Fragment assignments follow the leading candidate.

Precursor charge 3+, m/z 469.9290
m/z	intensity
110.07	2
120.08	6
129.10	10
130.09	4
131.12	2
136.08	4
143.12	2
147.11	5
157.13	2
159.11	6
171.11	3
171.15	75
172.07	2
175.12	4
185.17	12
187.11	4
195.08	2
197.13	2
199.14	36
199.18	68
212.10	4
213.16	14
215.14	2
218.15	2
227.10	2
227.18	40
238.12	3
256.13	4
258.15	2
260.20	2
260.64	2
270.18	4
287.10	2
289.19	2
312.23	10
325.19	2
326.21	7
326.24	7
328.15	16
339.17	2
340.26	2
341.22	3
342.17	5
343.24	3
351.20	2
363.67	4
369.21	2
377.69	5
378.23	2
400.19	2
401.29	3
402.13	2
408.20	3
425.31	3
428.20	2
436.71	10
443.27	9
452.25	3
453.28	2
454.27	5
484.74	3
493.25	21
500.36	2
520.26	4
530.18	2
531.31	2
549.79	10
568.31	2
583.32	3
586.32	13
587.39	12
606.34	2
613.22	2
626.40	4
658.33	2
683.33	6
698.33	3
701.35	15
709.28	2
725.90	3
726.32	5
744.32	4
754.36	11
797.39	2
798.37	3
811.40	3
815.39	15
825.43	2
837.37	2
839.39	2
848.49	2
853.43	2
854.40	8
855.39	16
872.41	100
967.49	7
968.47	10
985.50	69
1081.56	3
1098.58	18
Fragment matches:
493.25 y(4)-NH3+
213.16 b(2)+
185.17 a(2)+
754.36 y(6)-NH3+
129.10 y(1)-H2O+
968.47 b(8)-NH3+ isotope
326.24 b(3)+
967.49 b(8)-NH3+
120.08 imm(F)
147.11 y(1)+
377.69 y(6)-NH3++
136.08 imm(Y)
130.09 y(1)-NH3+
1081.56 y(8)+
Best hit: IVIYFNFSLYK via the M+1 peak (highly likely)
Modified residues: none; Formula: C72H103N13O16; Theoretical neutral mass: 1405.7646 Da; Intensity explained: 14%; Bond coverage: 3 of 10; Order not shown by the fragments: I1-V2, Y4-Y10

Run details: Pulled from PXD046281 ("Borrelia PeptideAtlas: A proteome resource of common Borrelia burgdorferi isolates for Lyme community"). Sample from Borreliella burgdorferi. Sample conditions: run type: fraction series; strain: B31-5A4; extract: total proteome, high pH reversed-phase fractionation; fraction: fraction 5.